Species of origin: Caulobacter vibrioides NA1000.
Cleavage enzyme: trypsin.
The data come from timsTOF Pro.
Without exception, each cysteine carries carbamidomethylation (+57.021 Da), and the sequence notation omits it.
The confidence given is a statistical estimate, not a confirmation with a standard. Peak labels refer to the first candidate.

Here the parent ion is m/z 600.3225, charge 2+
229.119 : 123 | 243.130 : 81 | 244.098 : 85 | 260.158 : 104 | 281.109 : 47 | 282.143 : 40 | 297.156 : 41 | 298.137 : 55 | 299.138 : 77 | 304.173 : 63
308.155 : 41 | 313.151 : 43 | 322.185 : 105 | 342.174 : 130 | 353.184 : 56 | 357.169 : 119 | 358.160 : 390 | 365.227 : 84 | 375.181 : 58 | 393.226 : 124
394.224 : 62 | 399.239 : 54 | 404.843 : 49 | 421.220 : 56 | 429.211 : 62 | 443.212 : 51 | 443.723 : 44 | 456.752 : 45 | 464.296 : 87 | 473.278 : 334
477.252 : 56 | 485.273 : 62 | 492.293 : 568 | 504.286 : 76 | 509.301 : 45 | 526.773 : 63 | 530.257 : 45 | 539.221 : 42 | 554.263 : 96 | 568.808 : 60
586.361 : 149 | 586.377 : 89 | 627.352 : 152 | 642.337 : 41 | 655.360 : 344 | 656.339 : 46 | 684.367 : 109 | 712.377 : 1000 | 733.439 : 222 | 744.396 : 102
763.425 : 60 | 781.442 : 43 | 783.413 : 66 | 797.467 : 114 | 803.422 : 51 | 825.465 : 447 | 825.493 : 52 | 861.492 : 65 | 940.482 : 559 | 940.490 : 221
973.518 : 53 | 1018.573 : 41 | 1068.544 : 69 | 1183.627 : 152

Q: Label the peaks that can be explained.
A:
712.377  b7
492.293  b5
825.465  b8
358.160  y3-NH3
655.360  b6
940.490  b9
393.226  b4
229.119  LD internal
797.467  a8
322.185  b3
260.158  y2
464.296  a5
365.227  a4
243.130  y2-NH3
1068.544  b10
304.173  b3-H2O
375.181  y3

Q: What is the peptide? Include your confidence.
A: ALHAVYGLDQL
ID confidence: high, 99%
Other contenders: nothing close

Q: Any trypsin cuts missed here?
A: No.

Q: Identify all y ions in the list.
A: y2 and y3.

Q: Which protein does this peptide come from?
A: Aspartokinase (CCNA_00886, A0A0H3C6R1), residues 405 to 415.